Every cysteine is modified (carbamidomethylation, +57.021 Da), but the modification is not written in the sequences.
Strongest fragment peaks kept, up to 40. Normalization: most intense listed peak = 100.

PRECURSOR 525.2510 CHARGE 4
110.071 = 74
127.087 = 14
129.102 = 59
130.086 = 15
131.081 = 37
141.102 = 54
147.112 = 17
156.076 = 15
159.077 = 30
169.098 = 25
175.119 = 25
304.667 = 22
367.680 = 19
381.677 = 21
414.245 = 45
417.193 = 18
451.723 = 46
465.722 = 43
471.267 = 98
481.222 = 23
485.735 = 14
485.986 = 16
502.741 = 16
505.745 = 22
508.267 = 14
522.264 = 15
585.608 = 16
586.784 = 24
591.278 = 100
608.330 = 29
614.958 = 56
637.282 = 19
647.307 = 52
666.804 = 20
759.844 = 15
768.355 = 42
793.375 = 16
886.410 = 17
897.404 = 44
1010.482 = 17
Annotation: y1 175.119, y4 414.245, y5 471.267, y6 608.330, y6 2+ 304.667, y7 768.355, y8 897.404, y9 1010.482, y9 2+ 505.745, y14 2+ 759.844, y16 2+ 886.410, y16 3+ 591.278, y17 3+ 614.958, y18 3+ 647.307, y18 4+ 485.735, b2 159.077, a2 131.081, int. PA-CO 141.102, int. PA 169.098, immonium H 110.071, y18 4+ isotope 485.986
Peptide call: ASPAPRGPCGHLECHGPAAR
Certainty: high
Error: +0.2 ppm
Matched intensity: 66%
Bond coverage: 11 of 19
Order not fixed by the main ion series: A1-S2, P5-R6, G7-H11, P17-A19

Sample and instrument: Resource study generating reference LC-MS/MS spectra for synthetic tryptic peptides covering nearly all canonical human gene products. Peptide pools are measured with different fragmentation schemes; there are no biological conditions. Experimental condition: run type: standard. Frag. method: HCD. Source: synthetic peptides.